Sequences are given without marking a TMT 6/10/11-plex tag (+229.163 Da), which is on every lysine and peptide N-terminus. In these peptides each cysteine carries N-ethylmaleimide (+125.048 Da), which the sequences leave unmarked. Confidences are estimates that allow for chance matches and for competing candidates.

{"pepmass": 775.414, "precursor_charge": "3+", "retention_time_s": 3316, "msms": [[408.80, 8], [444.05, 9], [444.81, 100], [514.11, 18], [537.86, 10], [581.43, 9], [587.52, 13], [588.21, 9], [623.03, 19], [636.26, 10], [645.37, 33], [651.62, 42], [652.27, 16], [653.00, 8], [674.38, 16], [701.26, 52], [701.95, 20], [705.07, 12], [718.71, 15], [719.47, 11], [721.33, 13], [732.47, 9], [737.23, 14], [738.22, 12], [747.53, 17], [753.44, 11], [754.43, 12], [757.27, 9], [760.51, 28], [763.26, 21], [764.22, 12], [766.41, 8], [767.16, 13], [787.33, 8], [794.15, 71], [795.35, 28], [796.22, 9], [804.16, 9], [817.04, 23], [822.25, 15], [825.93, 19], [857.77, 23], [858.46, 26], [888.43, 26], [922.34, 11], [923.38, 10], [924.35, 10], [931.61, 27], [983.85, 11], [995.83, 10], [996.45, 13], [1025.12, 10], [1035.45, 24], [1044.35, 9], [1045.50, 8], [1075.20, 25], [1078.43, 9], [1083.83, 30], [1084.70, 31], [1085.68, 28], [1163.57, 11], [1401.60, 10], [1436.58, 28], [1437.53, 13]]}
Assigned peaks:
y7(2+) or b4(2+): 444.81
b7(2+): 645.37
b9-18(2+): 760.51
y11 or b8: 1436.58
y7 or b4: 888.43
y8: 1035.45
b10-18(2+): 817.04
b10(2+): 825.93
y5: 674.38
y11(2+) or b8(2+): 718.71
y9: 1163.57
b7-18(2+): 636.26
b5(2+): 537.86
b6(2+): 581.43
y6: 787.33
Potential peptides:
- EKGDWSQFTLWQQGR, probability 99%
PTMs: only the fixed ones | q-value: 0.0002 | Measured neutral mass: 2323.220 Da | Order not shown by the fragments: E1-W5, F8-T9, W11-R15

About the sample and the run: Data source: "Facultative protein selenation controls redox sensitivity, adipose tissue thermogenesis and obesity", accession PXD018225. Material from Mus musculus was analysed. Cleaved with trypsin. Instrument: LTQ Orbitrap Velos (fragmentation by CID). MS2 resolution: low (0.5 m/z tolerance).